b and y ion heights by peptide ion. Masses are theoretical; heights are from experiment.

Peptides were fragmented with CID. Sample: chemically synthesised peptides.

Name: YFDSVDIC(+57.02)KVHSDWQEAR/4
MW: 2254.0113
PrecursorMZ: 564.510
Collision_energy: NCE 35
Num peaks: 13
246.156 2 y_2
311.139 5 b_2
510.249 5 y_12(3+)
522.901 2 b_13(3+)
581.614 2 y_14(3+)
610.625 9 y_15(3+)
628.313 1 y_10(2+)
648.967 100 y_16(3+)
689.337 1 y_5
697.990 25 y_17(3+)
708.328 2 y_11(2+)
764.870 1 y_12(2+)
822.383 3 y_13(2+)

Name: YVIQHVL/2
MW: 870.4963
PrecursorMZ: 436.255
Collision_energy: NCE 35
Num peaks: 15
132.102 1 y_1
231.170 1 y_2
263.139 44 b_2
305.190 4 y_5(2+)
321.174 1 b_5(2+)
354.724 1 y_6(2+)
368.229 8 y_3
370.708 6 b_6(2+)
376.223 5 b_3
496.288 11 y_4
504.282 3 b_4
609.372 100 y_5
641.341 3 b_5
708.440 3 y_6
740.409 7 b_6

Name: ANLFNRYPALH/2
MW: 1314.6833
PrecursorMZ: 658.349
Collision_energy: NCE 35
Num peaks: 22
269.161 10 y_2
299.171 6 b_3
340.198 2 y_3
437.251 26 y_4
446.240 1 b_4
488.754 1 b_8(2+)
509.267 9 y_8(2+)
524.272 6 b_9(2+)
560.283 1 b_5
565.809 16 y_9(2+)
580.814 6 b_10(2+)
600.314 8 y_5
622.830 4 y_10(2+)
716.384 11 b_6
756.415 5 y_6
870.458 14 y_7
879.447 32 b_7
976.500 4 b_8
1017.526 11 y_8
1047.537 22 b_9
1130.611 3 y_9
1160.621 100 b_10

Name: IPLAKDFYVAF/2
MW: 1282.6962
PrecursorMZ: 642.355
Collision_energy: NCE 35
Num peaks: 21
211.144 8 b_2
237.123 38 y_2
324.228 5 b_3
336.192 5 y_3
395.265 6 b_4
474.763 5 b_8(2+)
480.745 4 y_8(2+)
499.255 4 y_4
523.360 10 b_5
524.297 39 b_9(2+)
537.287 16 y_9(2+)
559.816 78 b_10(2+)
585.813 100 y_10(2+)
785.456 12 b_7
889.445 9 y_7
948.519 23 b_8
960.483 16 y_8
1047.587 96 b_9
1073.567 19 y_9
1118.625 19 b_10
1170.619 5 y_10

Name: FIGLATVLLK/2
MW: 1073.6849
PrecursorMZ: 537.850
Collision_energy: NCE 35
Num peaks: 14
260.197 2 y_2
261.160 22 b_2
318.181 6 b_3
373.281 2 y_3
431.265 7 b_4
472.349 2 y_4
502.302 5 b_5
573.397 7 y_5
644.434 22 y_6
757.518 3 y_7
814.540 100 y_8
815.503 42 b_8
927.624 1 y_9
928.587 2 b_9

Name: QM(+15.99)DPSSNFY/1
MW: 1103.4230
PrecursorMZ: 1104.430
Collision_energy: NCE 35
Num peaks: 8
443.193 6 y_3
488.181 3 b_4
530.225 13 y_4
662.245 10 b_6
714.309 100 y_6
776.288 29 b_7
829.336 39 y_7
923.356 87 b_8

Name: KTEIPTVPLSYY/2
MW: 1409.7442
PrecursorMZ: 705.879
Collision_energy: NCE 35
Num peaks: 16
345.145 7 y_2
432.177 2 y_3
472.277 55 b_4
490.295 1 b_9(2+)
533.811 1 b_10(2+)
569.329 1 b_5
615.342 16 b_11(2+)
642.313 99 y_5
670.377 4 b_6
741.382 5 y_6
769.445 100 b_7
939.482 50 y_8
979.582 9 b_9
1052.566 1 y_9
1066.614 13 b_10
1229.678 5 b_11

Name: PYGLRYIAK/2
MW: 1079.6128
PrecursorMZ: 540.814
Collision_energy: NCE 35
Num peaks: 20
218.150 23 y_2
261.123 18 b_2
294.169 2 b_5(2+)
318.145 10 b_3
331.234 3 y_3
375.700 6 b_6(2+)
410.756 16 y_7(2+)
431.229 5 b_4
432.242 14 b_7(2+)
467.761 16 b_8(2+)
492.287 37 y_8(2+)
494.297 9 y_4
587.330 10 b_5
650.398 14 y_5
750.393 10 b_6
763.482 6 y_6
820.504 98 y_7
863.477 62 b_7
934.515 100 b_8
983.567 22 y_8

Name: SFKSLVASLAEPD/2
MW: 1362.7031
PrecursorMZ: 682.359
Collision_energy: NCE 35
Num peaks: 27
231.098 42 y_2
235.108 2 b_2
360.140 4 y_3
363.203 1 b_3
410.732 2 b_8(2+)
431.177 3 y_4
450.235 3 b_4
467.274 1 b_9(2+)
502.792 4 b_10(2+)
544.261 13 y_5
563.319 8 b_5
565.309 6 y_11(2+)
567.314 11 b_11(2+)
615.840 61 b_12(2+)
631.293 19 y_6
638.843 29 y_12(2+)
662.387 26 b_6
702.330 13 y_7
733.424 15 b_7
801.399 6 y_8
820.456 13 b_8
914.483 2 y_9
933.540 13 b_9
1001.515 3 y_10
1004.578 18 b_10
1129.610 2 y_11
1133.620 100 b_11

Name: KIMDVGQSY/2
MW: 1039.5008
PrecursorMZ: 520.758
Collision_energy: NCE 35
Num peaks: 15
182.081 21 y_1
242.186 4 b_2
269.113 42 y_2
373.227 30 b_3
397.172 3 y_3
430.221 14 b_8(2+)
454.193 50 y_4
488.254 25 b_4
553.262 18 y_5
587.322 100 b_5
644.344 6 b_6
668.289 31 y_6
772.402 60 b_7
799.329 10 y_7
859.434 40 b_8

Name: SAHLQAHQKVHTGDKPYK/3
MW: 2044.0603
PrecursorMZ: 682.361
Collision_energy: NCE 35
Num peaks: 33
296.135 22 b_3
407.229 16 y_3
409.219 22 b_4
473.243 11 y_8(2+)
501.267 11 b_9(2+)
522.777 11 y_9(2+)
535.324 40 y_4
537.278 27 b_5
550.802 36 b_10(2+)
586.825 20 y_10(2+)
608.315 20 b_6
619.331 71 b_11(2+)
650.351 47 y_5
698.366 4 b_13(2+)
707.372 16 y_6
719.383 31 y_12(2+)
745.374 9 b_7
754.902 36 y_13(2+)
755.879 64 b_14(2+)
808.420 36 y_7
818.931 29 y_14(2+)
819.927 69 b_15(2+)
868.453 4 b_16(2+)
873.433 9 b_8
875.473 100 y_15(2+)
944.003 16 y_16(2+)
945.479 31 y_8
949.985 58 b_17(2+)
1001.528 13 b_9
1044.547 7 y_9
1100.596 11 b_10
1172.642 7 y_10
1300.701 2 y_11

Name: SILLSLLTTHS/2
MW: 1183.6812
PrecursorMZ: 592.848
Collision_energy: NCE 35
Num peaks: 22
201.123 25 b_2
243.109 29 y_2
314.207 29 b_3
344.156 17 y_3
379.706 12 y_7(2+)
427.292 88 b_4
436.248 4 y_8(2+)
445.204 88 y_4
492.790 25 y_9(2+)
514.324 21 b_5
540.327 100 b_10(2+)
549.332 25 y_10(2+)
558.288 50 y_5
627.408 21 b_6
671.372 29 y_6
740.492 62 b_7
758.404 58 y_7
841.539 17 b_8
871.488 33 y_8
942.587 17 b_9
984.572 46 y_9
1079.646 8 b_10

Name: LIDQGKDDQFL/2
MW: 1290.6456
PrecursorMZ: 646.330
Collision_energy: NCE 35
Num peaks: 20
227.175 2 b_2
279.170 2 y_2
342.202 2 b_3
443.219 3 b_8(2+)
470.261 2 b_4
475.733 2 y_8(2+)
507.249 2 b_9(2+)
527.282 2 b_5
533.246 6 y_9(2+)
580.783 100 b_10(2+)
589.788 4 y_10(2+)
637.283 70 y_5
655.377 2 b_6
770.404 1 b_7
822.399 2 y_7
885.431 2 b_8
950.458 2 y_8
1013.490 5 b_9
1065.485 5 y_9
1160.558 6 b_10